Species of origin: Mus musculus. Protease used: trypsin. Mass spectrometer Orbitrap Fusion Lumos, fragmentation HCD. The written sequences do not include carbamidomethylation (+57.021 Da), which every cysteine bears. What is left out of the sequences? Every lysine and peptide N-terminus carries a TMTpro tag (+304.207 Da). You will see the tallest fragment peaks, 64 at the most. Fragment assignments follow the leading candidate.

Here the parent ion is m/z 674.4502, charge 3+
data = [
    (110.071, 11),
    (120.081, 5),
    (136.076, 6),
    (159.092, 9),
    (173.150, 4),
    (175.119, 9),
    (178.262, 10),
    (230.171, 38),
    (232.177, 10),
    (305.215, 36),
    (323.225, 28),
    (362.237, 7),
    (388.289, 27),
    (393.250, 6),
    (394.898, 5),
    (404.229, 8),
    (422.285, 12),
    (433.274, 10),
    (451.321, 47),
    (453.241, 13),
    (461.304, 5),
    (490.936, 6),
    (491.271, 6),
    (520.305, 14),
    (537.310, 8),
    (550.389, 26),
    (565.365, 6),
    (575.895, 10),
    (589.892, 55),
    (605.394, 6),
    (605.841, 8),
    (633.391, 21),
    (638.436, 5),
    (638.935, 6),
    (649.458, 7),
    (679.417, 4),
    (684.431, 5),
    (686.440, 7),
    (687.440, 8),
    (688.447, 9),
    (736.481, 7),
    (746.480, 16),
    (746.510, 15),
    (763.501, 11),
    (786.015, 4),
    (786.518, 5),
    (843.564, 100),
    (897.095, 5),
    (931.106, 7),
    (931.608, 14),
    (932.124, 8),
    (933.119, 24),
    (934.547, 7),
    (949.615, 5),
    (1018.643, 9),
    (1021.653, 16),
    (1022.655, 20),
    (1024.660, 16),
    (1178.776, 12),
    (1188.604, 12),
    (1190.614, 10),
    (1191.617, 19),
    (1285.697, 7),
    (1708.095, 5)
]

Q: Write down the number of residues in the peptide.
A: It contains 11 residues.

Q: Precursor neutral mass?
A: 2020.329 Da, where the mass equals 3 times (m/z − 1.00728).

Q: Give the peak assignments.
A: y1 = 451.321; y2 = 550.389; y3 = 649.458; y4 = 746.510; y5 = 843.564; y5 2+ = 422.285; y6 2+ = 638.436; b1 = 362.237; b2 = 433.274; b3 = 520.305; b4 = 633.391; b5 = 746.480; b6 = 1178.776; b6 2+ = 589.892; b9 2+ = 736.481; b10 2+ = 786.015; y9-NH3 2+ = 786.518; a4 = 605.394; PPVV internal = 393.250; whole tag = 305.215; y6 2+ iso1 = 638.935

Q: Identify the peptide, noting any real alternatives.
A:
1) GASLLKPPVVK | 99%